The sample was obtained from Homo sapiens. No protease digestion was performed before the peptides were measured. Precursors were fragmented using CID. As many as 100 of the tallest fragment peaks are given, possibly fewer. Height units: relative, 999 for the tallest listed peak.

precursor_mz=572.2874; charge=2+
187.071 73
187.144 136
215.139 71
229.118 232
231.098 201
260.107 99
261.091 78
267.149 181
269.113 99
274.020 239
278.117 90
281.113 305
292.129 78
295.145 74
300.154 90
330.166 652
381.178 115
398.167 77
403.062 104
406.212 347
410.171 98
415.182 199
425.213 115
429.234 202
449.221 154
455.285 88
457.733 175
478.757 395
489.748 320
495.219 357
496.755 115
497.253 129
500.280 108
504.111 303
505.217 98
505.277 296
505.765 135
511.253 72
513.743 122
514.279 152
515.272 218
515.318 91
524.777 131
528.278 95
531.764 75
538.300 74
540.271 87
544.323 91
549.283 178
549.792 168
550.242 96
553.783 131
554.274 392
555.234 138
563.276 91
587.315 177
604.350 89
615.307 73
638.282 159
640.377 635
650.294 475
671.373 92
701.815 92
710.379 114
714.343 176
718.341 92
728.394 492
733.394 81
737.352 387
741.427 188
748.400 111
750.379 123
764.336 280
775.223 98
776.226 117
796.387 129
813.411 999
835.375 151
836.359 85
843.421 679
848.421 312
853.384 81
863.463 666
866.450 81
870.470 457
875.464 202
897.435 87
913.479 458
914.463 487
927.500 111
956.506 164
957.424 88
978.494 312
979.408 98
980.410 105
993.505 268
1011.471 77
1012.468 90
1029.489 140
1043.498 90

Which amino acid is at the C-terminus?
F (phenylalanine).

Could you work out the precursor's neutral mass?
With 1.00728 as the proton mass, (m/z − 1.00728) × 2 = 1142.560 Da.

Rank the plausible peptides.
TEVTRYLDF
Conf.: very high, 99%
Other contenders: none

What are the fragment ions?
231.10 is b2+; 281.11 is y2+; 330.17 is b3+; 489.75 is b8++; 587.32 is b5+; 750.38 is b6+; 863.46 is b7+; 913.48 is y7+; 978.49 is b8+
Looks chimeric with: FFDEVVKQM, charge 2, m/z 571.78; its peaks: 278.12 is y2+; 295.15 is b2+; 406.21 is y3+; 410.17 is b3+; 505.28 is y4+; 604.35 is y5+; 638.28 is b5+; 733.39 is y6+; 737.35 is b6+; 848.42 is y7+; 993.51 is b8+